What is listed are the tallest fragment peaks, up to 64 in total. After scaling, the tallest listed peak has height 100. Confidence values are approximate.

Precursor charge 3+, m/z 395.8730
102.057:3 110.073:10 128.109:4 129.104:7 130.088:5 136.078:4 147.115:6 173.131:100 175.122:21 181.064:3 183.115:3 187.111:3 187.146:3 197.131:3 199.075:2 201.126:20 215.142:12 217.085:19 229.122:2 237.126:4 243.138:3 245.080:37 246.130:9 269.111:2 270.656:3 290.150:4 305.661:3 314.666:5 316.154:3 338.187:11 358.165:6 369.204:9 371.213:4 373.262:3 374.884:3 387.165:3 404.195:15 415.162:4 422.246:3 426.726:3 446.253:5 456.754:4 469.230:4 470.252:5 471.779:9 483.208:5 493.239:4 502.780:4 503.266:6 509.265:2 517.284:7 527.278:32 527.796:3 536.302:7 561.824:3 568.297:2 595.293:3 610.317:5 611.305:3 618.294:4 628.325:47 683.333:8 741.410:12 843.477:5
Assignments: 175.122 y1 +R, 369.204 y3 +GH, 470.252 y4 +T, 527.278 y5 +G, 628.325 y6 +T, 314.666 y6++, 741.410 y7 +I, 201.126 b2 +SL, 316.154 b3 +D, 509.265 y5-H2O, 610.317 y6-H2O, 305.661 y6-H2O++, 426.726 y8-H2O++, 183.115 b2-H2O, 173.131 a2, 187.146 internal-IT-CO, 197.131 internal-IT-H2O, 215.142 internal-IT, 217.085 internal-DE-CO, 229.122 internal-LD, 243.138 internal-EI, 245.080 internal-DE, 358.165 internal-LDE, 102.057 imm E, 110.073 imm H
Peptide call: SLDEITGTGHR, near certain
Calculated monoisotopic mass: 1184.5786 Da; Matched intensity: 66%; Bond coverage: 8 of 10; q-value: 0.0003; Observed mass: 1184.597 Da; Residues the ladder does not order: S1-L2, G9-H10
Apparently also in the isolation window: TVHMVDVNDR, charge 3, m/z 395.87; its peaks: 290.150 y2, 338.187 b3, 404.195 y3, 469.230 b4, 503.266 y4, 568.297 b5, 618.294 y5

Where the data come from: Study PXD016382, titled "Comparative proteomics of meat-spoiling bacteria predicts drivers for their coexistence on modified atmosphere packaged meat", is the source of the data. Conditions of this sample: material: bacterial cells; medium: meat simulation medium; time: exponential growth phase. The protease here was trypsin. Setup: Q Exactive HF-X, HCD.